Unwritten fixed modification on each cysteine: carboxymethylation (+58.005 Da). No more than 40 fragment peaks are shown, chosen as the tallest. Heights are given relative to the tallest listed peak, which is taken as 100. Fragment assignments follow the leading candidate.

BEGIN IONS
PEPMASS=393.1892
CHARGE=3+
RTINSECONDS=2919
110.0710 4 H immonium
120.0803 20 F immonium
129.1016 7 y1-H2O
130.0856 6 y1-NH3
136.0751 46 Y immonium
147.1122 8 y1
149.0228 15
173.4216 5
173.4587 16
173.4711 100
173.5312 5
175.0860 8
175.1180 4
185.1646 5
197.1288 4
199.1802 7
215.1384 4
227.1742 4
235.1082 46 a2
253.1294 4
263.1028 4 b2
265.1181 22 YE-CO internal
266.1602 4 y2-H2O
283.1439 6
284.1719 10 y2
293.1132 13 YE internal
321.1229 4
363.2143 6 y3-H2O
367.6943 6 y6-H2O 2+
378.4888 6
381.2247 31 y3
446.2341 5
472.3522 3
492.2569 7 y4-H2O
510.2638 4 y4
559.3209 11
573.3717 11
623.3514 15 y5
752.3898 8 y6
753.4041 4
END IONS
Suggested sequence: DFYELEPHK - 99%
Theoretical neutral mass: 1176.5451 Da; Error: +0.5 ppm; Bond coverage: 7 of 8; Neutral mass: 1176.546 Da; Order not fixed by the main ion series: D1-F2

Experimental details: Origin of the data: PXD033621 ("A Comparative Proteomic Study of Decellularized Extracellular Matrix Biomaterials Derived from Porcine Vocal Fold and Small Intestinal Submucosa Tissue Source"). This sample is of Sus scrofa origin. Sample conditions: material: vocal fold; treatment: native (not decellularized). Protease for the digest: trypsin. The instrument in this experiment was Orbitrap Fusion.